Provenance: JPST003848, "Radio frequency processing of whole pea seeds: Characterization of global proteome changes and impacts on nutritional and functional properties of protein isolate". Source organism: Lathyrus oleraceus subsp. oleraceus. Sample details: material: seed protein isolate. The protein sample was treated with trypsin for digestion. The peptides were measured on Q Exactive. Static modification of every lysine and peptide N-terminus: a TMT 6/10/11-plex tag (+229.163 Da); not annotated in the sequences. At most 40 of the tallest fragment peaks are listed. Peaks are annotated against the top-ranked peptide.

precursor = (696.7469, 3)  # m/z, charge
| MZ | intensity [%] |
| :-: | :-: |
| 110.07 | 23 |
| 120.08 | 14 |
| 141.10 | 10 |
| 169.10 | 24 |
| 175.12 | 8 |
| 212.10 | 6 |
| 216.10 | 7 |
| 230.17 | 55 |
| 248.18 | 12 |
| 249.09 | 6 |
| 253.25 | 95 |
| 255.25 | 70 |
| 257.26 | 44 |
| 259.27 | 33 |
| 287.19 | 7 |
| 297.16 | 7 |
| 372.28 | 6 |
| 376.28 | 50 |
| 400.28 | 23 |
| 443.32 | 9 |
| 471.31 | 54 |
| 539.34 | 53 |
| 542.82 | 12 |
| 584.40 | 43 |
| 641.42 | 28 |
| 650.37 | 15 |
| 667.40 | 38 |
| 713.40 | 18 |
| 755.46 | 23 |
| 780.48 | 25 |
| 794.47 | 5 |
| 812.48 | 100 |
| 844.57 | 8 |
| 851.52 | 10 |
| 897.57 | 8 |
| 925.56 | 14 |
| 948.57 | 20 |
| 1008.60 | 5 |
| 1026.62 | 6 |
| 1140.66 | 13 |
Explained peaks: 376.28 -> y1 +K | 539.34 -> y2 +Y | 667.40 -> y3 +Q | 780.48 -> y4 +I | 851.52 -> y5 +A | 948.57 -> y6 +P | 287.19 -> b1 +G | 400.28 -> b2 +L | 471.31 -> b3 +A | 584.40 -> b4 +I | 641.42 -> b5 +G | 755.46 -> b6 +N | 812.48 -> b7 +G | 925.56 -> b8 +L | 1026.62 -> b9 +T | 1140.66 -> b10 +N | 650.37 -> y3-NH3 | 794.47 -> b7-H2O | 1008.60 -> b9-H2O | 372.28 -> a2 | 443.32 -> a3 | 897.57 -> a8 | 141.10 -> int PA-CO | 169.10 -> int PA | 212.10 -> int NP | 216.10 -> int TN | 230.17 -> cleaved tag
First choice: GLAIGNGLTNPAIQYK (prob. 99%)
Modified residues: only the fixed ones
Formula: C89[13C]8H160N22[15N]2O26
Monoisotopic mass: 2087.2145 Da
Intensity explained: 65%
Bonds covered: 15 of 15
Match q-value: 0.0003
Precursor neutral mass: 2087.219 Da